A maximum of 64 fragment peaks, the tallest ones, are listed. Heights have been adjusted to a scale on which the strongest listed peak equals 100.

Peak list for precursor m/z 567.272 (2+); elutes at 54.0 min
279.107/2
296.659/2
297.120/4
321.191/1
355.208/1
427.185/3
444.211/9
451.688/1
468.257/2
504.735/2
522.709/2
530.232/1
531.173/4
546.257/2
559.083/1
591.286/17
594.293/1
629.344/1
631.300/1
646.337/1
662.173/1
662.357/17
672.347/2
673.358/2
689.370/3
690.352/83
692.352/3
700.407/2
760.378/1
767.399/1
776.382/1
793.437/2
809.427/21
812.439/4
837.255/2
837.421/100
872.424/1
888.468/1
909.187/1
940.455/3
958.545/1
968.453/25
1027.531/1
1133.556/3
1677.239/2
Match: RTADFVFMF (0.99)
Calculated monoisotopic mass: 1132.5376 Da; Bond coverage: 5 of 8; Observed mass: 1132.529 Da; Order not shown by the fragments: R1-D4
Annotated peaks: 297.120 = y2, 444.211 = b4, 591.286 = b5, 690.352 = b6, 837.421 = b7, 968.453 = b8, 427.185 = b4-NH3, 672.347 = b6-H2O, 662.357 = a6, 809.427 = a7, 940.455 = a8

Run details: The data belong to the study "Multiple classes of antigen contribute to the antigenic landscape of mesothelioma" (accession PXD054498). Sample origin: Homo sapiens. Conditions of this sample: material: pleural effusion cells; clinical group: epithelioid malignant pleural mesothelioma; extract: HLA class I peptides (W6/32 immunoprecipitation). Peptides analyzed as is, no protease digest. Spectra were acquired on Bruker Daltonics timsTOF series.